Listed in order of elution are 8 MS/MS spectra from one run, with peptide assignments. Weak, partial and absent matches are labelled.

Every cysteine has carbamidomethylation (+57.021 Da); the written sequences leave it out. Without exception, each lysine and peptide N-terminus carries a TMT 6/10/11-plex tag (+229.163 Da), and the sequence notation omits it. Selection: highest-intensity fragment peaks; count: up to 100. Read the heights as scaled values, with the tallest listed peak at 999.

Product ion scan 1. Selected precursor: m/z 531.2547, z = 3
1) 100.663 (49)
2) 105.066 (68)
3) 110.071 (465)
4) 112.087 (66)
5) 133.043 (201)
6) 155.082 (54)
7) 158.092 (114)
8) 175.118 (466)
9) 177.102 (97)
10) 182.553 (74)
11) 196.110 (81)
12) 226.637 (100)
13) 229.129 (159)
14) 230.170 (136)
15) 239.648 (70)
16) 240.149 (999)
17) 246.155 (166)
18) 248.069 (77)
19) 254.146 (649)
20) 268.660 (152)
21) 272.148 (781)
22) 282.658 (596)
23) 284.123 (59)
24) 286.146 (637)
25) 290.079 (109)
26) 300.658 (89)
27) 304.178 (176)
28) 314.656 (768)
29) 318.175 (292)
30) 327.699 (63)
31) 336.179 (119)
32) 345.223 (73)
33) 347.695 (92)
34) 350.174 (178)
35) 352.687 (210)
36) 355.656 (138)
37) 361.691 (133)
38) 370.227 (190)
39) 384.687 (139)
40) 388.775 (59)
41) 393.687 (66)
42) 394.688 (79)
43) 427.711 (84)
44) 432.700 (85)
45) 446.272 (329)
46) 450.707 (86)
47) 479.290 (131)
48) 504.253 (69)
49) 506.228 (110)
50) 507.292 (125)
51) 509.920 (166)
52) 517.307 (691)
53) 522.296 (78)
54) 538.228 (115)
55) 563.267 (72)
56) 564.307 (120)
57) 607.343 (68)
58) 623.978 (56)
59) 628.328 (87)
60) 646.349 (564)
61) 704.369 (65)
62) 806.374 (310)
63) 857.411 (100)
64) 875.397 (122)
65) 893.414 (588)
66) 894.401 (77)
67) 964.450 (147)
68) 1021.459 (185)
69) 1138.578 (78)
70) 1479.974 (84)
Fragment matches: {"y1": 175.118, "y2": 246.155, "y3": 345.223, "y4": 446.272, "y5": 517.307, "y6": 646.349, "y7": 806.374, "y8": 893.414, "y9": 964.450, "y10": 1021.459, "b3^2": 286.146, "b4^2": 314.656, "b5^2": 350.174, "b6^2": 393.687, "b8^2": 538.228, "y1-NH3": 158.092, "y2-NH3": 229.129, "y7-H2O^2": 394.688, "y8-H2O": 875.397, "b2-CH4SO": 370.227, "b4-CH4SO": 564.307, "b6-H2O^2": 384.687, "precursor-CH4SO^3": 509.920, "internal SC": 248.069, "internal CE": 290.079, "H immonium": 110.071, "R-NH3 immonium": 112.087, "C(cam) immonium": 133.043, "tag ion": 230.170}
Top hit: M[Oxidation]GHGASCEATVAR
Reliability: high, 99%
Next best: none found
Mass error: -1.4 ppm | Matched intensity: 53% | Bond coverage: 10 of 12 | Protein match: Ankyrin repeat and sterile alpha motif domain containing 1A (ANKS1A, A0A8V1A543) | Protein positions: 431-443

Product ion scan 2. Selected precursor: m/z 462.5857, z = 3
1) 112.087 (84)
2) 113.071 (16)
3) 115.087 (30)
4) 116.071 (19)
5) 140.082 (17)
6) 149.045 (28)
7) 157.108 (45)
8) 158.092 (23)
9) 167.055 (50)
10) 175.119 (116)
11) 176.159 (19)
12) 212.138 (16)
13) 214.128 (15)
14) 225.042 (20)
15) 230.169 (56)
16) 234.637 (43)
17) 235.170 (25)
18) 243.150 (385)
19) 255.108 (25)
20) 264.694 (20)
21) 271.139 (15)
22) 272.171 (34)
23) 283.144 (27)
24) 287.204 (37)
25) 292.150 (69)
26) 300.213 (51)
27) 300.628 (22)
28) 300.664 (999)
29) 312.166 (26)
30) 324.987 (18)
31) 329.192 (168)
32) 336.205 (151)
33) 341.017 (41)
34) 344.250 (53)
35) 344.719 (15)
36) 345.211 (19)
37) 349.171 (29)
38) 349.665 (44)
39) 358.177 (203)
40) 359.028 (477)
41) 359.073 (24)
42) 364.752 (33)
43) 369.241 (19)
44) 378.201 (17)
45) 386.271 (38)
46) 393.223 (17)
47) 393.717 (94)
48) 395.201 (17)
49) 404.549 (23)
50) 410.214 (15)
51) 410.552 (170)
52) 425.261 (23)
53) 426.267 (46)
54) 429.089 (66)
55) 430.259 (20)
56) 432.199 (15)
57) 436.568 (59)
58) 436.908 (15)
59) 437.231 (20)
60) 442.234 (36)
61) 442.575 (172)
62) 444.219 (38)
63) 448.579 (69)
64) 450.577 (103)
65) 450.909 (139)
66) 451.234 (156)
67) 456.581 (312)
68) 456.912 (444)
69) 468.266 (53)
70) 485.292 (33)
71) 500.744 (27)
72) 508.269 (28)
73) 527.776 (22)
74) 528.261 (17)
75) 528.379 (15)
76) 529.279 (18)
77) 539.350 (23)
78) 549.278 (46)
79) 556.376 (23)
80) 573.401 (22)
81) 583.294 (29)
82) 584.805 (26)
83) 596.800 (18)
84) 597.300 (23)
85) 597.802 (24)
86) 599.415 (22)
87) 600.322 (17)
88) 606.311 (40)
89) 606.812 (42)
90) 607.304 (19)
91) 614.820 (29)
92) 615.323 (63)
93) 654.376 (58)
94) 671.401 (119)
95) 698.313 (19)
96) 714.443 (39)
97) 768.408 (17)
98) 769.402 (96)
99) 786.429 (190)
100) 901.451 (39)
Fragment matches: {"y1": 175.119, "y2": 272.171, "y3": 329.192, "y4": 485.292, "y4^2": 243.150, "y5": 600.322, "y5^2": 300.664, "y6^2": 358.177, "y9^2": 500.744, "b1": 386.271, "b3": 556.376, "b4": 671.401, "b4^2": 336.205, "b5": 786.429, "b5^2": 393.717, "b6": 901.451, "b6^2": 451.234, "b7^2": 529.279, "b9^2": 606.311, "y1-H2O": 157.108, "y1-NH3": 158.092, "y3-NH3": 312.166, "y4-NH3": 468.266, "y4-NH3^2": 234.637, "y5-NH3": 583.294, "y5-NH3^2": 292.150, "y6-NH3": 698.313, "y6-H2O^2": 349.171, "y6-NH3^2": 349.665, "b2-NH3": 426.267, "b3-NH3": 539.350, "b4-NH3": 654.376, "b5-H2O": 768.408, "b5-NH3": 769.402, "b8-NH3^2": 549.278, "b9-NH3^2": 597.802, "a3": 528.379, "precursor-H2O^3": 456.581, "precursor-NH3^3": 456.912, "internal RG": 214.128, "R-NH3 immonium": 112.087, "tag ion": 230.169, "b9^2+i": 606.812}
Top hit: RGLDDDRGPR
Reliability: high, 99%
Next best: none found
Mass error: -1.5 ppm | Matched intensity: 64% | Bond coverage: 8 of 9 | Protein match: Eukaryotic translation initiation factor 3 subunit A (EIF3A, A0A8V0XE72) | Protein positions: 1145-1154

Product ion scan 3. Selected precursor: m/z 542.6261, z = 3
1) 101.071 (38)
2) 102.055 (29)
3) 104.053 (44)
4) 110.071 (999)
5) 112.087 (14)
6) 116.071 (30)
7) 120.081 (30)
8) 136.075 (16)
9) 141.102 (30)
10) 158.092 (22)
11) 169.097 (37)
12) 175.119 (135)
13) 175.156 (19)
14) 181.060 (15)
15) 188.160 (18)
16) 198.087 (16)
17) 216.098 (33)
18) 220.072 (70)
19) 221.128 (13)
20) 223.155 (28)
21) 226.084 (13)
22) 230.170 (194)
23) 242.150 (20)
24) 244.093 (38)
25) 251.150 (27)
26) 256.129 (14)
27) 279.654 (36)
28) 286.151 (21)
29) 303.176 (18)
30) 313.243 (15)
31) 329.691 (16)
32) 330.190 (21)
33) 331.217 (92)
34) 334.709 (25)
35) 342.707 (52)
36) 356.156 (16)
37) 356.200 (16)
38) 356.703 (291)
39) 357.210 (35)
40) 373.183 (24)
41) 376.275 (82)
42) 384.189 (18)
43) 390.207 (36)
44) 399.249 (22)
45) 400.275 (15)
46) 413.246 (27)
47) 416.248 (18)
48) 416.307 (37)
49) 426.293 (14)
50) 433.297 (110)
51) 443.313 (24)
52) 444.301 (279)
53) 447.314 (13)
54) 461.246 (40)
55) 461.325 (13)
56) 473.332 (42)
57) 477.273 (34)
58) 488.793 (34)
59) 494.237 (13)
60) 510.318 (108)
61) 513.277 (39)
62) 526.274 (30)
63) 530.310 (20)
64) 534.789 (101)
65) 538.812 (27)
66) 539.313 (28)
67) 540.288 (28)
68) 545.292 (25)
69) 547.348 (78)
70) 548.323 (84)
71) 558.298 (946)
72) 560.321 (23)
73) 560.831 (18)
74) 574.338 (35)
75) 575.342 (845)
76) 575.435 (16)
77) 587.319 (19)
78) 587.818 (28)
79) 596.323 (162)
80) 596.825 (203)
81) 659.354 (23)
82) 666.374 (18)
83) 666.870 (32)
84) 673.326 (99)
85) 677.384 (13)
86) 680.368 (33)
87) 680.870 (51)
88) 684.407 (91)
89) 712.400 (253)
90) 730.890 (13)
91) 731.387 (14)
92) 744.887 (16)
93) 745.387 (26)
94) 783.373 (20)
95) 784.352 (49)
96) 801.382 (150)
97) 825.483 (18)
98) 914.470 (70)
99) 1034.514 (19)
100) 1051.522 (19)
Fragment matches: {"y1": 175.119, "y2": 303.176, "y3": 390.207, "y4": 461.246, "y5": 558.298, "y5^2": 279.654, "y6": 673.326, "y7": 801.382, "y8": 914.470, "y9": 1051.522, "b1": 331.217, "b2": 444.301, "b3": 575.342, "b4": 712.400, "b4^2": 356.703, "b5": 825.483, "b5^2": 413.246, "b6^2": 477.273, "b7^2": 534.789, "y1-NH3": 158.092, "y2-NH3": 286.151, "y3-NH3": 373.183, "y5-H2O": 540.288, "y7-H2O": 783.373, "y7-NH3": 784.352, "b2-H2O": 426.293, "a2": 416.307, "a3": 547.348, "a4": 684.407, "internal PA-CO": 141.102, "internal PA": 169.097, "internal SQ-H2O": 198.087, "internal SQ": 216.098, "internal HI-CO": 223.155, "internal IQ": 242.150, "internal QD": 244.093, "internal HI": 251.150, "internal PAS": 256.129, "internal PASQ": 384.189, "internal HIQD": 494.237, "Q immonium": 101.071, "M immonium": 104.053, "H immonium": 110.071, "R-NH3 immonium": 112.087, "tag ion": 230.170}
Top hit: TIMHIQDPASQR
Reliability: high, 99%
Next best: none found
Mass error: +0.4 ppm | Matched intensity: 74% | Bond coverage: 11 of 11

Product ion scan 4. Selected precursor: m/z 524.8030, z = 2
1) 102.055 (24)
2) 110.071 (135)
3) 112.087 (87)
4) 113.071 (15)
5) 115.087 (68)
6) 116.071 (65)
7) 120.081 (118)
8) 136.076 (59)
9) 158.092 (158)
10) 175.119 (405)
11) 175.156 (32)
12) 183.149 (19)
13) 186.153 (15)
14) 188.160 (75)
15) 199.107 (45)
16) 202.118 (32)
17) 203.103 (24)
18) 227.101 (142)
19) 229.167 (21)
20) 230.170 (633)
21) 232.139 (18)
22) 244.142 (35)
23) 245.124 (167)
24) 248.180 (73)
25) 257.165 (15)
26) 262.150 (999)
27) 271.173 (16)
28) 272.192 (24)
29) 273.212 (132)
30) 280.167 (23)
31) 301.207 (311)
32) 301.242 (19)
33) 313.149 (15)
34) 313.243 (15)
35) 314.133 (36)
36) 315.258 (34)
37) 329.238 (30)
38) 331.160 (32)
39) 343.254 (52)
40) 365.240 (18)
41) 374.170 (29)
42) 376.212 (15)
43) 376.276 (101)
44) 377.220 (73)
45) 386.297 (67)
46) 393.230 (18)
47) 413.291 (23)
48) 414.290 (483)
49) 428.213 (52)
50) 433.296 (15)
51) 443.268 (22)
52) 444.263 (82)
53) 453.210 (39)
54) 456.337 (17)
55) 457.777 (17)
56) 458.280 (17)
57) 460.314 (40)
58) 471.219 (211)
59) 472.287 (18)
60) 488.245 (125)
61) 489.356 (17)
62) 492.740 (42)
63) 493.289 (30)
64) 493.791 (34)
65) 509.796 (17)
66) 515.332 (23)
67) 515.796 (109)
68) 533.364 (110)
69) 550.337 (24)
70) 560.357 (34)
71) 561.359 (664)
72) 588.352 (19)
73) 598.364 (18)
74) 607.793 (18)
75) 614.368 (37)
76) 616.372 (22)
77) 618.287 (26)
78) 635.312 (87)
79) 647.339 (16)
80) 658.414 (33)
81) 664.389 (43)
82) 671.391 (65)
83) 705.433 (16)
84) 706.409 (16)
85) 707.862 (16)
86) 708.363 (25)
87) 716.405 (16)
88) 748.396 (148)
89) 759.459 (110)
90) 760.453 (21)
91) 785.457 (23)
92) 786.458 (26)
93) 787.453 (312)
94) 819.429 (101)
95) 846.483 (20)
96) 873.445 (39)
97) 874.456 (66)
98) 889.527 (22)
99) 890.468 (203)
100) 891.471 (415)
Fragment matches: {"y1": 175.119, "y2": 262.150, "y4": 488.245, "y5": 635.312, "y6": 748.396, "b1": 301.207, "b2": 414.290, "b3": 561.359, "b4": 658.414, "b5": 787.453, "y1-NH3": 158.092, "y2-H2O": 244.142, "y2-NH3": 245.124, "y3-NH3": 374.170, "y4-NH3": 471.219, "y5-NH3": 618.287, "a1": 273.212, "a2": 386.297, "a3": 533.364, "a5": 759.459, "precursor-H2O^2": 515.796, "internal PE-CO": 199.107, "internal PE": 227.101, "internal PES": 314.133, "E immonium": 102.055, "R-NH3 immonium": 112.087, "F immonium": 120.081, "tag ion": 230.170}
Top hit: ALFPESR
Reliability: high, 99%
Next best: none found
Mass error: -0.1 ppm | Matched intensity: 66% | Bond coverage: 6 of 6 | Protein match: Chromosome alignment-maintaining phosphoprotein 1 (CHAMP1, A0A8V0YM97) | Protein positions: 523-529

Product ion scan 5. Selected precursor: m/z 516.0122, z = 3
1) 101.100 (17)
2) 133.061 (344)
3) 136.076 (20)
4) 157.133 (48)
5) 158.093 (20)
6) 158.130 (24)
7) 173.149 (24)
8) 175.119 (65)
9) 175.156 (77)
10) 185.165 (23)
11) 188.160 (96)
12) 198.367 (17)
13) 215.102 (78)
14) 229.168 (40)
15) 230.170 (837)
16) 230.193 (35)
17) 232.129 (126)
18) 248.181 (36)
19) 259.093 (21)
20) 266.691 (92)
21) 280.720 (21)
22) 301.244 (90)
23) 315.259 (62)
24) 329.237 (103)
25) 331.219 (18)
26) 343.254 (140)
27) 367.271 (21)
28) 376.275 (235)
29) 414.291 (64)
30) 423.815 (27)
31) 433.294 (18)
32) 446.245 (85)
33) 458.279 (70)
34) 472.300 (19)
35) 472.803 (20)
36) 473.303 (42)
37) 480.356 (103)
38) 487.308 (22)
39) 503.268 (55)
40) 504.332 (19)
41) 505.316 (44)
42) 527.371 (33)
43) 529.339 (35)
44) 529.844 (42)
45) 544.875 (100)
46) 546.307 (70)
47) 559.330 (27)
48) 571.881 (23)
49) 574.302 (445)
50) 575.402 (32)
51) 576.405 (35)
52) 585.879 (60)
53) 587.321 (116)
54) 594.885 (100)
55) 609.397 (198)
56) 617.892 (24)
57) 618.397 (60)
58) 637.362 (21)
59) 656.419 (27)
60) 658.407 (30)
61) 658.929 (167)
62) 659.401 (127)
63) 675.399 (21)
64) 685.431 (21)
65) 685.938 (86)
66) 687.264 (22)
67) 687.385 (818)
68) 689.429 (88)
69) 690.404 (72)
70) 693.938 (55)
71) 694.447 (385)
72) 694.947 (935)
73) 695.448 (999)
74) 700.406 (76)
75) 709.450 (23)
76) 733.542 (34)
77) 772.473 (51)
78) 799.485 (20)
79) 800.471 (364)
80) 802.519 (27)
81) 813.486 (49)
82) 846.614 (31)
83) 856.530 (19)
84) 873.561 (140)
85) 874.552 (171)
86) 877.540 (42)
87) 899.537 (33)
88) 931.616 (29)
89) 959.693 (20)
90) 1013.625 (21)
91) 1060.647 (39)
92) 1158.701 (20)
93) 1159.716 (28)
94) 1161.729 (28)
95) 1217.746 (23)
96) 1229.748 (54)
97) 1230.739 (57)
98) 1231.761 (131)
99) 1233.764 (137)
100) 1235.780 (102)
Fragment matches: {"y1": 376.275, "y2": 733.542, "y2^2": 367.271, "y3": 846.614, "y3^2": 423.815, "y4": 959.693, "y4^2": 480.356, "y5^2": 544.875, "y6^2": 609.397, "b1": 329.237, "b2": 458.279, "b3": 587.321, "b4": 700.406, "b5": 813.486, "b6^2": 585.879, "a1": 301.244, "a3": 559.330, "tag ion": 230.170}
Top hit: VEEIIKK
Reliability: low, 45%
Next best: VEELLKK (low, 45%)

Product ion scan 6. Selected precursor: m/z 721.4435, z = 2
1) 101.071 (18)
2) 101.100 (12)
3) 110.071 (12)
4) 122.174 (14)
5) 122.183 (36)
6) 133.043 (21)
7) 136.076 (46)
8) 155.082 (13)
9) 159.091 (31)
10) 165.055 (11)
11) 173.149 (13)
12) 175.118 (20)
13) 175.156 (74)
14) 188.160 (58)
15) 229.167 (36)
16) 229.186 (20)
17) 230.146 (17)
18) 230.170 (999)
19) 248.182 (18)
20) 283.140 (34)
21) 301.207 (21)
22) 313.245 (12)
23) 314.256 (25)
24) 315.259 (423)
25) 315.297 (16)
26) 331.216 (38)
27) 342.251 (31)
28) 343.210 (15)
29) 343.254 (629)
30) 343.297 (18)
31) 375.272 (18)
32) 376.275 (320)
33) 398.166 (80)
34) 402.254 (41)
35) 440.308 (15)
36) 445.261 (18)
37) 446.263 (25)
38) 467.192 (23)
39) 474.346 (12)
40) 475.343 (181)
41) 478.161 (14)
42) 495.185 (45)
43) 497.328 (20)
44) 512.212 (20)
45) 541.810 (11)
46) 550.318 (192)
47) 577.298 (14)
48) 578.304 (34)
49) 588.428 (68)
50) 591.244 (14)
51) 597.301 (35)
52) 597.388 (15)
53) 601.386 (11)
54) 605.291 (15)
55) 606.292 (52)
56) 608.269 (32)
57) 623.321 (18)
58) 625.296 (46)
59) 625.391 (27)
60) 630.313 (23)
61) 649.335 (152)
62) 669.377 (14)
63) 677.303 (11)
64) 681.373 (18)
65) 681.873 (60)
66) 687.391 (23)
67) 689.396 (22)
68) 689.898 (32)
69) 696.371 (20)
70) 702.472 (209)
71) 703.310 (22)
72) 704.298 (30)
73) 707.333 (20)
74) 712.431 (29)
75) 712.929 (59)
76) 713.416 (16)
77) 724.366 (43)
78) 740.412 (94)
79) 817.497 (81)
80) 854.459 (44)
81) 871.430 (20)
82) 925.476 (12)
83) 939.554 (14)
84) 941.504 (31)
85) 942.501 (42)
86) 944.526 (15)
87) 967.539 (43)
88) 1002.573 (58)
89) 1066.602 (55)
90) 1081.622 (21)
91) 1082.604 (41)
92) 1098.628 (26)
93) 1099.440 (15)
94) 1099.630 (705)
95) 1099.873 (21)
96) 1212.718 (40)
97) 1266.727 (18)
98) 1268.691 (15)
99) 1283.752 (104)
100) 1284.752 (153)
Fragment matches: {"y1": 376.275, "y2": 475.343, "y3": 588.428, "y4": 702.472, "y5": 817.497, "y7": 1002.573, "y8": 1099.630, "y8^2": 550.318, "b1": 343.254, "b2": 440.308, "b3": 497.328, "b4": 625.391, "b5": 740.412, "b6": 854.459, "b7": 967.539, "b8": 1066.602, "y8-H2O": 1081.622, "y8-NH3": 1082.604, "y8-NH3^2": 541.810, "a1": 315.259, "a4": 597.388, "precursor-H2O^2": 712.431, "precursor-NH3^2": 712.929, "internal PG": 155.082, "internal PGQ": 283.140, "internal PGQD": 398.166, "internal PGQDN": 512.212, "internal PGQDNL": 625.296, "Q immonium": 101.071, "tag ion": 230.170}
Top hit: LPGQDNLVK
Reliability: high, 99%
Next best: none found
Mass error: +1.3 ppm | Matched intensity: 69% | Bond coverage: 8 of 8

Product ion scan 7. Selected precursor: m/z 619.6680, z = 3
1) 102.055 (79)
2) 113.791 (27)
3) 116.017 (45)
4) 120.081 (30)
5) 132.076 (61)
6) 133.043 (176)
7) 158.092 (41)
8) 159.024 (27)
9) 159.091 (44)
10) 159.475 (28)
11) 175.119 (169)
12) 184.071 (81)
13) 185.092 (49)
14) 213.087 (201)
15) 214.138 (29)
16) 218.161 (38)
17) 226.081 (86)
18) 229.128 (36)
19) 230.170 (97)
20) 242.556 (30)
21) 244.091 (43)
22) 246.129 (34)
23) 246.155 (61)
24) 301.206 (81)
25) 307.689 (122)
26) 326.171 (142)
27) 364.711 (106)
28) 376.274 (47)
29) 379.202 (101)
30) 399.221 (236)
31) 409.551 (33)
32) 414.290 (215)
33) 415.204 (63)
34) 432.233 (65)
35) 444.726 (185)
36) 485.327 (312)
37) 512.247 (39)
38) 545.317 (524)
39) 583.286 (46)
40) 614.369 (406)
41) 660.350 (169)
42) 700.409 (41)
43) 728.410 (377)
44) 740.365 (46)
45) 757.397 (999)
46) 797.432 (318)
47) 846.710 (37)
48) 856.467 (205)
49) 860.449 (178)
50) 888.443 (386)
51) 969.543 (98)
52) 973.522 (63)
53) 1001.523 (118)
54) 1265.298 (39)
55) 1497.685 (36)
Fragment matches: {"y1": 175.119, "y2": 246.155, "y3": 432.233, "y4": 545.317, "y5": 660.350, "y6": 757.397, "y6^2": 379.202, "y7": 856.467, "y8": 969.543, "b1": 301.206, "b2": 414.290, "b3": 485.327, "b4": 614.369, "b5": 728.410, "b6": 888.443, "b7": 1001.523, "y1-NH3": 158.092, "y2-NH3": 229.128, "y3-NH3": 415.204, "y6-NH3": 740.365, "a6": 860.449, "internal PD-CO": 185.092, "internal PD": 213.087, "internal EN-H2O": 226.081, "internal EN": 244.091, "internal PDL": 326.171, "internal PDLW": 512.247, "internal PDLWA": 583.286, "E immonium": 102.055, "C(cam) immonium": 133.043, "W immonium": 159.091, "tag ion": 230.170}
Top hit: ALAENCLVPDLWAR
Reliability: high, 99%
Next best: none found
Mass error: +0.2 ppm | Matched intensity: 77% | Bond coverage: 13 of 13 | Protein match: Spliceosome associated factor 3, U4/U6 recycling protein (SART3, A0A8V0ZQW6) | Protein positions: 309-322

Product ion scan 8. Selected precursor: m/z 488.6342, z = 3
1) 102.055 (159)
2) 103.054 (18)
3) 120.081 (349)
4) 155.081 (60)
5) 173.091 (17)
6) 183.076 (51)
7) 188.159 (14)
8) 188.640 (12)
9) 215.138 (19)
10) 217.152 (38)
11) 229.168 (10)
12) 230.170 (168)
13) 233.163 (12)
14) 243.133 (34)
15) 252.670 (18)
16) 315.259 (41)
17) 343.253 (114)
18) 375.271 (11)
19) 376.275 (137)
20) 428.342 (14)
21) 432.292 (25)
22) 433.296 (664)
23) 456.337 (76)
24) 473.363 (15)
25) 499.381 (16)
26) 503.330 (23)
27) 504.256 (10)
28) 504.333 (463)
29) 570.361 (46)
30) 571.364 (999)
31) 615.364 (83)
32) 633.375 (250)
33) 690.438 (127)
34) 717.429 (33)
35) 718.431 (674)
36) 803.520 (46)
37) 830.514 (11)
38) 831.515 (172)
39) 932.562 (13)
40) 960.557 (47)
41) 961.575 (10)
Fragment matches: {"y1": 376.275, "y1^2": 188.640, "y2": 433.296, "y2^2": 217.152, "y3": 504.333, "y3^2": 252.670, "y4": 633.375, "b1": 343.253, "b2": 456.337, "b3": 571.364, "b4": 718.431, "b5": 831.515, "b6": 960.557, "y4-H2O": 615.364, "a1": 315.259, "a2": 428.342, "a4": 690.438, "a5": 803.520, "a6": 932.562, "internal LE-CO": 215.138, "internal LE": 243.133, "E immonium": 102.055, "F immonium": 120.081, "tag ion": 230.170}
Top hit: LIDFLEAGK
Reliability: high, 99%
Next best: none found
Mass error: +0.4 ppm | Matched intensity: 92% | Bond coverage: 8 of 8

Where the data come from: The sample originates from Gallus gallus. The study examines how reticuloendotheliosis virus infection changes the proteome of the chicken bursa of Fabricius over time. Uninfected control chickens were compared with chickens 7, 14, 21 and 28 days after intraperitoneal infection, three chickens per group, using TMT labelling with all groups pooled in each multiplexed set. Experimental condition: strain: specific-pathogen-free chicken; material: bursa of Fabricius; fraction: 5. Digested with trypsin. The spectra come from Q Exactive Plus, and fragmentation was by HCD.